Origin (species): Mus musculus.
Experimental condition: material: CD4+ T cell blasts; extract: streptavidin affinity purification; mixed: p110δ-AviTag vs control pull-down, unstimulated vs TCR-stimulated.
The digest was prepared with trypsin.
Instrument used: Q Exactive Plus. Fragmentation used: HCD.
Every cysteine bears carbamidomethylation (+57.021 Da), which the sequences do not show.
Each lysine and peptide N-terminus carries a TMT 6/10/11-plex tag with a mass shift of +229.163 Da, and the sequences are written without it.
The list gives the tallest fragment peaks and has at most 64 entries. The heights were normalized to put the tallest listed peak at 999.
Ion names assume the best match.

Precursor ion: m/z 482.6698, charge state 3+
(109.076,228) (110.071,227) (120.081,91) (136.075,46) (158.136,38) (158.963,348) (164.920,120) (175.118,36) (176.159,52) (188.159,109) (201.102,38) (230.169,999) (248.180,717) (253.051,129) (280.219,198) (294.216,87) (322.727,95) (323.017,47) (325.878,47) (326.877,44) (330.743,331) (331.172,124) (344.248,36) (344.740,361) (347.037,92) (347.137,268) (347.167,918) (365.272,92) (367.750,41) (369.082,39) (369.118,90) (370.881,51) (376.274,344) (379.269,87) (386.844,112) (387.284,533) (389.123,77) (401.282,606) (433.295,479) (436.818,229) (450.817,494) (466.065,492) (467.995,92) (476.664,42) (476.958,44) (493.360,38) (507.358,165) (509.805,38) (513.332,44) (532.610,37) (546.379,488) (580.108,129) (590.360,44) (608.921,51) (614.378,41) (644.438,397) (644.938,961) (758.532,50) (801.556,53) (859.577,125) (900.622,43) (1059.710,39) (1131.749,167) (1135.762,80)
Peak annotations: 230.169 is cleaved tag, 294.216 is b_1^2, 344.740 is b_2^2, 376.274 is y_1, 401.282 is b_3^2, 450.817 is b_4^2, 476.664 is precursor-18^3, 546.379 is y_3, 758.532 is y_5, 801.556 is b_3, 859.577 is y_6, 900.622 is b_4
Top hit: KTLVGLK
Reliability: uncertain
Runners-up: KTLVLGK - uncertain
Measured neutral mass: 1444.988 Da